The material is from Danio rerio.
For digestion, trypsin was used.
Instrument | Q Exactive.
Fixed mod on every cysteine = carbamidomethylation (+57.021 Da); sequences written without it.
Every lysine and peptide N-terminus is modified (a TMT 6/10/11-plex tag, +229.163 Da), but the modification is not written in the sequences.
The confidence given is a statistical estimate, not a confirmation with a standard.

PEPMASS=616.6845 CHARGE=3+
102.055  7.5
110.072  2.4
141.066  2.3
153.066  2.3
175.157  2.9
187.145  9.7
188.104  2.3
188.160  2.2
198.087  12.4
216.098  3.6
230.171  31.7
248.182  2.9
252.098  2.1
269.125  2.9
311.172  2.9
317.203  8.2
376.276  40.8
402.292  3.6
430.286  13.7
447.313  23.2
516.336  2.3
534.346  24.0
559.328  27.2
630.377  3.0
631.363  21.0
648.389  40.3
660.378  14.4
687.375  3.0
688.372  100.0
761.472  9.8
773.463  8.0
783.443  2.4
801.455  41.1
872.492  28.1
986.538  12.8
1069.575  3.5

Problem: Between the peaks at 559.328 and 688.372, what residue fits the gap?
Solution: Observed difference: 129.044. Matching residue: glutamate (E). Residue mass: 129.043.

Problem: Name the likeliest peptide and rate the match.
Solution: SIEELANTLNSAK [99%]

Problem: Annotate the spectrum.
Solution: 102.055 immonium E, 188.104 internal NT-28, 198.087 internal NT-18, 216.098 internal NT, 230.171 tag ion, 317.203 b1, 376.276 y1, 402.292 a2, 430.286 b2, 447.313 y2, 516.336 y3-18, 534.346 y3, 559.328 b3, 630.377 y4-18, 631.363 y4-17, 648.389 y4, 660.378 a4, 688.372 b4, 761.472 y5, 773.463 a5, 783.443 b5-18, 801.455 b5, 872.492 b6, 986.538 b7, 1069.575 b8-18

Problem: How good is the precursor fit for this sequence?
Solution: The m/z should be 616.6875 in theory, so the error is -4.8 ppm.

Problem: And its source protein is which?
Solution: Triosephosphate isomerase B (tpi1b, Q90XG0), residues 20 to 32.

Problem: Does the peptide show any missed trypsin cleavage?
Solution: Count: 0.

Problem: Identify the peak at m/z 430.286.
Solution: The peak at m/z 430.286 comes from b2, that is, the first 2 residues (SI), charge 1+.